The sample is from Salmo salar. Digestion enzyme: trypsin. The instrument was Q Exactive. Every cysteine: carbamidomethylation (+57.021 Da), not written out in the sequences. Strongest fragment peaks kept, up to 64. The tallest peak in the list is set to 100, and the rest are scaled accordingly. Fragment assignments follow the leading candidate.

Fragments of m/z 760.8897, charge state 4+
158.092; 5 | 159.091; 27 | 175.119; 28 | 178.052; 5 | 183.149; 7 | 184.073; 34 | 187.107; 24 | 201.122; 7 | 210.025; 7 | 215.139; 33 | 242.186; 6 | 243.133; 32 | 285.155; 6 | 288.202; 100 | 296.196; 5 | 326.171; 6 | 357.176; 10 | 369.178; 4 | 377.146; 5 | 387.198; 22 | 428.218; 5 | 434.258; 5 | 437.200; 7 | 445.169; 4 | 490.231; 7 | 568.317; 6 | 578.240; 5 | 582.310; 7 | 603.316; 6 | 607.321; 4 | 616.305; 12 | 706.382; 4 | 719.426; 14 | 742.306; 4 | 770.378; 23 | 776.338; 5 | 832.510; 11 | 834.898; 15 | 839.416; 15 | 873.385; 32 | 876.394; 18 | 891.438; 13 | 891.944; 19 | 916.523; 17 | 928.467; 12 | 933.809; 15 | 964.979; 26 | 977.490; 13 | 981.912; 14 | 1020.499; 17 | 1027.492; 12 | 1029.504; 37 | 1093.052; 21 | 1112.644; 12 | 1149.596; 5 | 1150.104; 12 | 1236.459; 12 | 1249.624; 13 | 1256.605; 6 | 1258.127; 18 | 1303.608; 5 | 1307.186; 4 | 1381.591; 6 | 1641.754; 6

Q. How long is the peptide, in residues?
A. It has 25 residues.

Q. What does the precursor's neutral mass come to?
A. 3039.530 Da, obtained as 4 × (m/z − 1.00728).

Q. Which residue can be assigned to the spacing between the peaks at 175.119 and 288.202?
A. The peaks are 113.083 apart, matching leucine or isoleucine (L/I) with residue mass 113.084.

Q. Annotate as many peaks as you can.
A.
175.119 → y1 +R
288.202 → y2 +L
582.310 → y9++
770.378 → y12++ +NFD
834.898 → y13++ +E
891.438 → y14++ +I
964.979 → y15++ +F
1093.052 → y17++ +KQ
1149.596 → y18++ +L
243.133 → b2 +LE
357.176 → b3 +N
428.218 → b4 +A
158.092 → y1-NH3
1020.499 → y16-NH3++
839.416 → b8-NH3
215.139 → a2
187.107 → internal VS
242.186 → internal LK
285.155 → internal NAV
377.146 → internal NFD
891.944 → y14++ M+1
1150.104 → y18++ M+1

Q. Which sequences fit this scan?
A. {"LENAVSELKQFIENFDRTQFVEDLR": "near certain, 99%"}

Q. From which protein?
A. Apolipoprotein B-100 isoform X1 (apobb.1, A0A1S3M8X5), residues 2134 to 2158.